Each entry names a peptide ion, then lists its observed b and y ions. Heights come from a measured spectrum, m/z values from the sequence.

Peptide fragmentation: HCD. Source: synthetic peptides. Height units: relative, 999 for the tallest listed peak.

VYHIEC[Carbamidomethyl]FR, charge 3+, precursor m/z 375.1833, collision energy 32
724.345,"999" [y5]
611.261,"569" [y4]
482.218,"220" [y3]
431.205,"509" [y6 2+]
400.198,"110" [b3]
322.187,"110" [y2]
200.603,"30" [b3 2+]
175.119,"989" [y1]

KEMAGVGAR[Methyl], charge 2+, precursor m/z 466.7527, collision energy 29
804.403,"889" [y8]
675.361,"999" [y7]
544.320,"430" [y6]
473.283,"360" [y5]
460.222,"40" [b4]
416.262,"80" [y4]
389.185,"30" [b3]
317.193,"140" [y3]
258.145,"70" [b2]
189.135,"130" [y1]

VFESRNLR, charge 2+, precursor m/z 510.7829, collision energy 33
846.447,"170" [b7]
774.422,"64" [y6]
733.363,"255" [b6]
619.320,"106" [b5]
461.249,"287" [y7 2+]
402.246,"106" [y3]
387.714,"64" [y6 2+]
323.193,"999" [y5 2+]
288.203,"128" [y2]
247.144,"308" [b2]
175.119,"808" [y1]

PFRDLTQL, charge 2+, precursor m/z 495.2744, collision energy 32
892.489,"278" [y7]
858.447,"666" [b7]
745.420,"389" [y6]
730.388,"999" [b6]
629.341,"644" [b5]
589.319,"44" [y5]
516.257,"599" [b4]
429.727,"266" [b7 2+]
401.230,"133" [b3]
365.698,"344" [b6 2+]
361.208,"33" [y3]
315.174,"244" [b5 2+]
260.160,"111" [y2]
258.632,"366" [b4 2+]
245.128,"44" [b2]
132.102,"588" [y1]

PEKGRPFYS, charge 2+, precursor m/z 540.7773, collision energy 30
983.495,"549" [y8]
975.505,"30" [b8]
854.452,"999" [y7]
812.441,"100" [b7]
726.357,"539" [y6]
669.336,"40" [y5]
568.320,"90" [b5]
513.234,"70" [y4]
492.251,"140" [y8 2+]
488.256,"370" [b8 2+]
427.730,"220" [y7 2+]
416.182,"10" [y3]
412.219,"10" [b4]
406.724,"100" [b7 2+]
355.198,"50" [b3]
284.664,"10" [b5 2+]
269.113,"60" [y2]
227.103,"420" [b2]
106.050,"50" [y1]

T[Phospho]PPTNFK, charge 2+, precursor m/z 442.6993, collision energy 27
703.377,"310" [y6]
606.325,"999" [y5]
509.272,"80" [y4]
408.224,"30" [y3]
352.192,"480" [y6 2+]
303.666,"40" [y5 2+]
294.181,"20" [y2]
147.113,"30" [y1]

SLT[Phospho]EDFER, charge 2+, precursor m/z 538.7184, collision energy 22
876.313,"999" [y6]
695.299,"360" [y5]
626.207,"60" [b5]
566.257,"400" [y4]
511.180,"50" [b4]
495.202,"150" [y7 2+]
451.230,"180" [y3]
382.137,"150" [b3]
304.162,"60" [y2]
201.123,"659" [b2]
175.119,"100" [y1]

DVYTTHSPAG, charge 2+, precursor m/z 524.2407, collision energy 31
833.379,"999" [y8]
804.352,"150" [b7]
670.315,"619" [y7]
569.268,"260" [y6]
468.220,"140" [y5]
417.193,"170" [y8 2+]
378.166,"130" [b3]
331.161,"180" [y4]
244.129,"270" [y3]
215.103,"759" [b2]

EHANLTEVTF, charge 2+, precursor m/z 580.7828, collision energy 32
995.479,"80" [b9]
894.432,"460" [b8]
795.363,"919" [b7]
666.321,"190" [b6]
565.273,"350" [b5]
498.243,"70" [b9 2+]
452.189,"150" [b4]
398.185,"20" [b7 2+]
338.146,"130" [b3]
333.664,"30" [b6 2+]
267.134,"999" [y2]
267.109,"130" [b2]
166.086,"889" [y1]

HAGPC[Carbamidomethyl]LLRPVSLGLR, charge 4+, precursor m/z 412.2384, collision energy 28
741.462,"180" [y7]
642.384,"290" [y11 2+]
636.292,"70" [b6]
594.819,"390" [b11 2+]
562.369,"839" [y10 2+]
551.303,"210" [b10 2+]
545.341,"150" [y5]
523.208,"330" [b5]
505.827,"869" [y9 2+]
458.309,"220" [y4]
453.242,"230" [b8 2+]
449.285,"110" [y8 2+]
371.235,"70" [y7 2+]
345.224,"999" [y3]
288.203,"80" [y2]
266.125,"280" [b3]
262.108,"50" [b5 2+]
209.103,"300" [b2]
175.119,"280" [y1]

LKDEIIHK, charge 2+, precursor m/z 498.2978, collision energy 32
882.504,"140" [y7]
849.483,"90" [b7]
754.409,"999" [y6]
712.424,"50" [b6]
639.382,"130" [y5]
599.340,"90" [b5]
510.340,"70" [y4]
486.256,"40" [b4]
441.756,"440" [y7 2+]
425.245,"30" [b7 2+]
397.256,"110" [y3]
377.708,"30" [y6 2+]
357.213,"90" [b3]
284.172,"350" [y2]
242.186,"160" [b2]
147.113,"250" [y1]

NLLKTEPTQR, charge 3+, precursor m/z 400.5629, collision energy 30
859.463,"20" [y7]
731.368,"100" [y6]
699.404,"30" [b6]
630.321,"70" [y5]
570.361,"20" [b5]
501.278,"999" [y4]
469.313,"70" [b4]
430.235,"20" [y7 2+]
404.225,"340" [y3]
303.178,"160" [y2]
285.684,"10" [b5 2+]
251.143,"290" [y4 2+]
235.160,"20" [b4 2+]
175.119,"140" [y1]

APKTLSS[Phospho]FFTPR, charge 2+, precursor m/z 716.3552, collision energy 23
1160.539,"60" [b10]
1135.518,"60" [y9]
1059.491,"50" [b9]
1034.471,"30" [y8]
921.387,"50" [y7]
834.355,"20" [y6]
680.837,"90" [y11 2+]
667.356,"999" [y5]
632.310,"280" [y10 2+]
598.356,"30" [b6]
520.288,"20" [y4]
511.324,"60" [b5]
398.240,"30" [b4]
373.219,"110" [y3]
297.192,"100" [b3]
272.172,"230" [y2]
175.119,"20" [y1]
169.097,"20" [b2]